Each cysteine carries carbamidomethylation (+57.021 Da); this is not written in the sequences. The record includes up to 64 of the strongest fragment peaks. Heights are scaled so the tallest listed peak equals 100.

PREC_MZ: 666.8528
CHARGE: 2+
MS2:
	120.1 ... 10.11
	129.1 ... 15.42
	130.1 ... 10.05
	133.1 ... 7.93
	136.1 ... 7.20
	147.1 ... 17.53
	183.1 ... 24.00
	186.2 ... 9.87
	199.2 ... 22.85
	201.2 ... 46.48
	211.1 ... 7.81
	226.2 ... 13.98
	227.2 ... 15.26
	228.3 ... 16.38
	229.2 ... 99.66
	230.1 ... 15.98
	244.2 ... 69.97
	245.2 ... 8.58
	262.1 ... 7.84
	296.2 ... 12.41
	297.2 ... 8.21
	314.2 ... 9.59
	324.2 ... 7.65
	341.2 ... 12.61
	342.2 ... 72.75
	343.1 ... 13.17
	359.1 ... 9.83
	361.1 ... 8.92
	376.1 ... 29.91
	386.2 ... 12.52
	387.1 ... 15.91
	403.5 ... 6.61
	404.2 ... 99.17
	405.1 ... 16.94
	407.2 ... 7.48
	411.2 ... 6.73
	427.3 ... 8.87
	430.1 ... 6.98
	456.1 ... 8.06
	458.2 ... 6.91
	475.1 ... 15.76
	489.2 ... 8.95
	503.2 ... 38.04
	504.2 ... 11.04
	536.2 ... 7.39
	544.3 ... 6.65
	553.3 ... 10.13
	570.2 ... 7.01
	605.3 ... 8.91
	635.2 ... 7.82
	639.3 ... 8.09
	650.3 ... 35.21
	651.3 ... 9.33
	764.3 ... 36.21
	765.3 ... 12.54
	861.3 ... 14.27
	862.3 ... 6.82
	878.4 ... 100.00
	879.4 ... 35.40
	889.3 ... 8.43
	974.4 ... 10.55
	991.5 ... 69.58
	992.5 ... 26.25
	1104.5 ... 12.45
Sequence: IDILNNFVCPK (99%)
Modified residues: only the fixed ones
Theoretical neutral mass: 1331.6908 Da
Precursor error: +0.2 ppm
Matched intensity: 70%
Order not fixed by the main ion series: I1-D2
Explained peaks:
m/z 147.1: y(1)
m/z 244.2: y(2)
m/z 404.2: y(3)
m/z 503.2: y(4)
m/z 650.3: y(5)
m/z 764.3: y(6)
m/z 878.4: y(7)
m/z 991.5: y(8)
m/z 1104.5: y(9)
m/z 229.2: b(2)
m/z 342.2: b(3)
m/z 129.1: y(1)-H2O
m/z 226.2: y(2)-H2O
m/z 227.2: y(2)-NH3
m/z 386.2: y(3)-H2O
m/z 387.1: y(3)-NH3
m/z 211.1: b(2)-H2O
m/z 324.2: b(3)-H2O
m/z 201.2: a(2)
m/z 314.2: a(3)
m/z 427.3: a(4)
m/z 120.1: imm. F
m/z 405.1: y(3) iso1
m/z 504.2: y(4) iso1
m/z 651.3: y(5) iso1
m/z 765.3: y(6) iso1
m/z 879.4: y(7) iso1
m/z 992.5: y(8) iso1

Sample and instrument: The sample is from Plasmodium berghei anka. The sample: strain: ANKA. Fragment tolerance: 0.5 m/z.